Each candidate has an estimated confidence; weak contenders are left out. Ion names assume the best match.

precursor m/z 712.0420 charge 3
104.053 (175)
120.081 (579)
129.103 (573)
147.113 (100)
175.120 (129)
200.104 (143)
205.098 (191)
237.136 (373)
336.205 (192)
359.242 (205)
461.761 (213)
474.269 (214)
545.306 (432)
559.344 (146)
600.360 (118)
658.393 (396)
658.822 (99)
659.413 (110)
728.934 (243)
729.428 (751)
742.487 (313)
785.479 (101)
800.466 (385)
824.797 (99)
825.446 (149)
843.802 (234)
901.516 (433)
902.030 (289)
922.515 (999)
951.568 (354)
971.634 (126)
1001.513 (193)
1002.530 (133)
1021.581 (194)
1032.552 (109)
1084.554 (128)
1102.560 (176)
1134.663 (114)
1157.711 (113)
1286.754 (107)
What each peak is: y1 at 175.120 | y3 at 359.242 | y4 at 474.269 | y5 at 545.306 | y6 at 658.393 | y7 at 729.428 | y8 at 800.466 | y9 at 901.516 | y10 at 1032.552 | b5 at 600.360 | b10 at 1001.513 | b11 at 1102.560 | b11-H2O at 1084.554 | b13-H2O++ at 658.822 | imm(M) at 104.053
ID: KMQLVEGSGATMTAALADAIR
Chance of being right: 0.99
Also possible: none found
PTMs: none | Chemical formula: C89H156N26O30S2 | Monoisotopic mass: 2133.0922 Da | Mass error: +5.6 ppm | Matched intensity: 39% | Source protein: Glycine/betaine/L-proline ABC transporter, periplasmic-binding protein (DVU_2297, Q729Q3) | Observed mass: 2133.104 Da | Order not shown by the fragments: K1-V5, E6-A10, A19-I20

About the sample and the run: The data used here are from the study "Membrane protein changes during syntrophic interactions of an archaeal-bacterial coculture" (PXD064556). The study's record names Nitratidesulfovibrio vulgaris str. Hildenborough and Methanococcus maripaludis S2. Experimental condition: material: whole cells; medium: CCMA medium, anaerobic, 37 °C; time: stationary phase. Digestion was done with trypsin. Instrument = Orbitrap Exploris 480; fragmentation = HCD.